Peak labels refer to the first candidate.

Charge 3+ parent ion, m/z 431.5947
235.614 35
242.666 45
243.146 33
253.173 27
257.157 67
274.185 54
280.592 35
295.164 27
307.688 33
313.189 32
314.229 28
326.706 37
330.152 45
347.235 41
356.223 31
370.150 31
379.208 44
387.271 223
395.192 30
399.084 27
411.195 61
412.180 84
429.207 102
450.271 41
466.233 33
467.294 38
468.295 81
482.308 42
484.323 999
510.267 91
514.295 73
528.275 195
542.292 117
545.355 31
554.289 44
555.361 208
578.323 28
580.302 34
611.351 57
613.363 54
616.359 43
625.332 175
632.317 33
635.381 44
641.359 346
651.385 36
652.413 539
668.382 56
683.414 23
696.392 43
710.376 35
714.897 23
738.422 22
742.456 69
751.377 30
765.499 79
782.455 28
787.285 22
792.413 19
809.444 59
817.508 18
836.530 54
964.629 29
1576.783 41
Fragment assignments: none made
Candidates: unidentified
Measured neutral mass: 1291.762 Da

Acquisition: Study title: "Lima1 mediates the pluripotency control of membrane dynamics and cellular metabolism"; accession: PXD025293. Species of origin: Mus musculus. Conditions of this sample: treatment: proximity-dependent biotinylation of Lima1 interactors; extract: anti-biotin antibody enrichment of biotinylated peptides. The proteins underwent trypsin digestion. Acquired on timsTOF Pro. Where isotope peaks gave a fragment's charge, it was converted to its singly charged m/z.